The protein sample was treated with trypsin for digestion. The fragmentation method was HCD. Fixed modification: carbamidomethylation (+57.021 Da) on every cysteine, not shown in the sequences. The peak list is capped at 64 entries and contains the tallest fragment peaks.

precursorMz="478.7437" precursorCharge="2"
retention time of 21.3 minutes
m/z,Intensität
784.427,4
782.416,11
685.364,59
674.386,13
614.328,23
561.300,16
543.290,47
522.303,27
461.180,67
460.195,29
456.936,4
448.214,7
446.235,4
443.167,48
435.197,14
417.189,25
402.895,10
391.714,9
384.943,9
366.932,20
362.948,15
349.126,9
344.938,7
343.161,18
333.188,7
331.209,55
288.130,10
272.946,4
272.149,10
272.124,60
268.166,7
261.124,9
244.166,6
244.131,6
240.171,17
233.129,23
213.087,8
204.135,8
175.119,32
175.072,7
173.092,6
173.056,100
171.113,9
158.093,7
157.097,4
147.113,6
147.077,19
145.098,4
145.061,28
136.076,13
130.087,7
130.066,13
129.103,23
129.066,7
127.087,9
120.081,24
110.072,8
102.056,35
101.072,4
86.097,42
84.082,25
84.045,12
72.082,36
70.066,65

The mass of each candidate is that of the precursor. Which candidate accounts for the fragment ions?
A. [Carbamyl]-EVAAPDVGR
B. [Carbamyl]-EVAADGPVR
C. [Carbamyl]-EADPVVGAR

Option A, [Carbamyl]-EVAAPDVGR. Series b and y, matched ions: 11 for A, 9 for B and 3 for C.

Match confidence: 99%
Fragment annotation: {"70.066": "P immonium", "72.082": "V immonium", "84.045": "E-H2O immonium", "102.056": "E immonium", "129.103": "int VG-CO", "145.061": "a1", "157.097": "int VG", "158.093": "y1-NH3", "171.113": "int VA", "173.056": "b1", "175.119": "y1", "213.087": "int PD", "244.131": "a2", "272.124": "b2", "272.149": "y5^2", "331.209": "y3", "343.161": "b3", "446.235": "y4", "543.290": "y5", "614.328": "y6", "685.364": "y7", "784.427": "y8"}